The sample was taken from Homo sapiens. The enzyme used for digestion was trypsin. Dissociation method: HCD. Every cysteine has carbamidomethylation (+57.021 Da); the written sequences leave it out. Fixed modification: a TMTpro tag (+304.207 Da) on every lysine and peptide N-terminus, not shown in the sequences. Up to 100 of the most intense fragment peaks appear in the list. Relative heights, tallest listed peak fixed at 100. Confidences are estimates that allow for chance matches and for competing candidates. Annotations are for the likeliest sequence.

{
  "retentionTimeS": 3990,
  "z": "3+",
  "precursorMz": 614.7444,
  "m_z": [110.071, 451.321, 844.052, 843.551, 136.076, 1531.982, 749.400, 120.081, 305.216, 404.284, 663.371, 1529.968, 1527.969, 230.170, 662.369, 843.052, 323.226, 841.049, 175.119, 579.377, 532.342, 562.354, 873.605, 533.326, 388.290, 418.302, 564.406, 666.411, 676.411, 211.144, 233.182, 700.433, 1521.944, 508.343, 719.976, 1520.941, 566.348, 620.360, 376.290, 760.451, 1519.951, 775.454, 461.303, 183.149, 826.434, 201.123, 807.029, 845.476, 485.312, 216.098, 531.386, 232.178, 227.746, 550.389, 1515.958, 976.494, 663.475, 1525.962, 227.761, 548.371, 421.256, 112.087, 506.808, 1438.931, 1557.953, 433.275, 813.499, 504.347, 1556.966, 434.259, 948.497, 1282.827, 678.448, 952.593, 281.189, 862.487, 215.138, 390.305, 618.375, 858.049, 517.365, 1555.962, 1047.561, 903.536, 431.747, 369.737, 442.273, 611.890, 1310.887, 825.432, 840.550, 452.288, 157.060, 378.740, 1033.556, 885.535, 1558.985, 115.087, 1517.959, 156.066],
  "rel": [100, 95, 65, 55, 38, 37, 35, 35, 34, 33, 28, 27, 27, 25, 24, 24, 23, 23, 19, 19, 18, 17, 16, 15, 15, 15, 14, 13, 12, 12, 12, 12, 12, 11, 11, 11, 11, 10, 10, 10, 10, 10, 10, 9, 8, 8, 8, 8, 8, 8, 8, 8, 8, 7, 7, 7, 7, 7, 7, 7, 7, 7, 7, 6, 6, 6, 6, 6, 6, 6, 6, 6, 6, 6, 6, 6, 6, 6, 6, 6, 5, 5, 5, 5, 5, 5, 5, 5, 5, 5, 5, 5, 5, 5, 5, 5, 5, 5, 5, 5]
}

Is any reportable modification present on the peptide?
No, nothing to report.

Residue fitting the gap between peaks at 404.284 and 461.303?
The gap amounts to 57.019; the matching residue is glycine (G) at residue mass 57.021.

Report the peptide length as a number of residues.
It contains 12 residues.

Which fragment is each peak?
y1 at 451.321 | tag ion at 305.216 | b1 at 404.284 | b3 at 532.342 | y5 at 873.605 | y2 at 564.406 | b5 at 700.433 | y11(2+) at 719.976 | a1 at 376.290 | b2 at 461.303 | b7(2+) at 485.312 | y3 at 663.475 | R-NH3 immonium at 112.087 | y11 at 1438.931 | a3 at 504.347 | b7-NH3 at 952.593 | y9 at 1310.887

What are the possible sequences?
1. VGAPALRPLVIK - 99%

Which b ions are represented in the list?
b1, b2, b3, b5 and b7.

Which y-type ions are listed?
y1, y2, y3, y5, y9 and y11.

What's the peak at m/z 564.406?
At m/z 564.406: y2, corresponding to the last 2 residues (IK), charge 1+.